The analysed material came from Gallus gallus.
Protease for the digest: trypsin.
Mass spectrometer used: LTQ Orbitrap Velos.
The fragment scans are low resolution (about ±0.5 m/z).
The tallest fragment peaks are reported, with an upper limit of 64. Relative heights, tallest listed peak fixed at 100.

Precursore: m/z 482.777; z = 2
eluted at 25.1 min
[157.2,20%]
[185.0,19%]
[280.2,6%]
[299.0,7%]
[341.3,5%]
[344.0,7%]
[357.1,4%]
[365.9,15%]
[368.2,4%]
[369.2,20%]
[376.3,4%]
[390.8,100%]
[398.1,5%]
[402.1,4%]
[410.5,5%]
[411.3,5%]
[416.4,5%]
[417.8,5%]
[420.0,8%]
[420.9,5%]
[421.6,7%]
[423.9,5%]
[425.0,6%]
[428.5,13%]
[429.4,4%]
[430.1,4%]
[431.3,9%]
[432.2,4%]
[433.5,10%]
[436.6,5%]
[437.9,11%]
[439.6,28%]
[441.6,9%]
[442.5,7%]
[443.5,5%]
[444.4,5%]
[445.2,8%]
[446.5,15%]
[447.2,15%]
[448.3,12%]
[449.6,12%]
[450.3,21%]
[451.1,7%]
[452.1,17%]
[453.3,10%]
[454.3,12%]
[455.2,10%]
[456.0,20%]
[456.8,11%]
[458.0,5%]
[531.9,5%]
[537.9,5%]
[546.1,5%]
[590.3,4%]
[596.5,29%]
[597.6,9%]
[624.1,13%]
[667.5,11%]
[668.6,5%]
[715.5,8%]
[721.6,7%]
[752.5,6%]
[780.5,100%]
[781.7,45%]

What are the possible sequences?
SPP[+15.9949]APAALPK [0.90]

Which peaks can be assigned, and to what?
157.2  a2
185.0  b2
280.2  b3-18
341.3  a4
369.2  b4
390.8  y8^2
411.3  y4-17
439.6  y9^2
590.3  b7-18
596.5  y6
597.6  y6 isotope
667.5  y7
668.6  y7 isotope
721.6  b8
780.5  y8
781.7  y8 isotope

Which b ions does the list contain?
b2, b4 and b8.